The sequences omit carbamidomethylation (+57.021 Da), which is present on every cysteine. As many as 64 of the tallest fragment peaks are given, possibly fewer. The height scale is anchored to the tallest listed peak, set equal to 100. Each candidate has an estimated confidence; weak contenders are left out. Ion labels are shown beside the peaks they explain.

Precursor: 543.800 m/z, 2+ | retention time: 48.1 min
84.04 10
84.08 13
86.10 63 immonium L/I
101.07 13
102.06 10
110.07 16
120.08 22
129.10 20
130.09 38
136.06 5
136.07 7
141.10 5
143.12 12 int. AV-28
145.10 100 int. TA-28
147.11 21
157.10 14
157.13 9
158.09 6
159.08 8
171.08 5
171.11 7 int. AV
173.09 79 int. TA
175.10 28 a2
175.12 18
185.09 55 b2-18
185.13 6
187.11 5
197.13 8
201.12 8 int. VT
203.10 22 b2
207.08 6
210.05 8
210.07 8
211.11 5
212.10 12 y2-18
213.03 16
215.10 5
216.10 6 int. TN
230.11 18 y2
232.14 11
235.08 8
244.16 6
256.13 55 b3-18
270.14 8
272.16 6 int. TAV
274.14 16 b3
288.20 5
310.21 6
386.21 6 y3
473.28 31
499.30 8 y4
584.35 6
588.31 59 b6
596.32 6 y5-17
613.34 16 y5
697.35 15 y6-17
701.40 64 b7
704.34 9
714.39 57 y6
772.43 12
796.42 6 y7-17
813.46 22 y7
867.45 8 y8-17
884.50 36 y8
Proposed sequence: TTAVTNLRPN, probability 99%
Chemical formula: C45H79N15O16; From protein: Protein F37C4.5 (F37C4.5, O44400); Species: Caenorhabditis elegans; Specificity: one end was not made by the enzyme; Order taken from the database: P9-N10

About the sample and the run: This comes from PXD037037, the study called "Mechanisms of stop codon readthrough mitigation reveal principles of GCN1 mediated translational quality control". The study's record names Caenorhabditis elegans and Homo sapiens. Digestion of the proteins employed trypsin. Data were collected with HCD fragmentation on Q Exactive HF.